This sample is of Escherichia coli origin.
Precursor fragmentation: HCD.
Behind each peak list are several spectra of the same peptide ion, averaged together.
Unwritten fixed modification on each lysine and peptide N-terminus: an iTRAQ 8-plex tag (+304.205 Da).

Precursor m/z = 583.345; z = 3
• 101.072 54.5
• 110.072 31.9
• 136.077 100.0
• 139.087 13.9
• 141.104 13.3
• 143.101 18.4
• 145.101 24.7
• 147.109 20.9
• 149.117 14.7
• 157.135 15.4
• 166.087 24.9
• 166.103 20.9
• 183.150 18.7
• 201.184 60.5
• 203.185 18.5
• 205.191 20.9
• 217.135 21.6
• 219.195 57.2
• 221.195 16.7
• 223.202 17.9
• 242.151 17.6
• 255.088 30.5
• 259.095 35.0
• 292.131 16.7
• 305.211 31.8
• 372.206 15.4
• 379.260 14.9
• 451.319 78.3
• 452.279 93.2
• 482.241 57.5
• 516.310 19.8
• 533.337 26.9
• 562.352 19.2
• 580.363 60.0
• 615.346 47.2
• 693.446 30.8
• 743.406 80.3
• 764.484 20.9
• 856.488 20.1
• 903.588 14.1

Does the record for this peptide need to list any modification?
No modifications to list.

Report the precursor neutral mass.
1747.013 Da, i.e. (m/z − 1.00728) × 3.

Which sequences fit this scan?
1) FYQLQAIEK: confident

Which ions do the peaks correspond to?
y1 at 451.32; y2 at 580.36; y3 at 693.45; y4 at 764.48; b1 at 452.28; b2 at 615.35; b3 at 743.41; b4 at 856.49; y2-18 at 562.35; int. QL at 242.15; int. YQ at 292.13; imm. Q at 101.07; imm. Y at 136.08; intact tag at 305.21

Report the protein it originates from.
GTPase HflX (hflX, P25519), residues 383 to 391.

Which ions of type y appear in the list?
y1, y2, y3 and y4.

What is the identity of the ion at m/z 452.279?
That peak, m/z 452.279, is b1: the first residue (F), charge 1+.

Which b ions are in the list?
b1, b2, b3 and b4.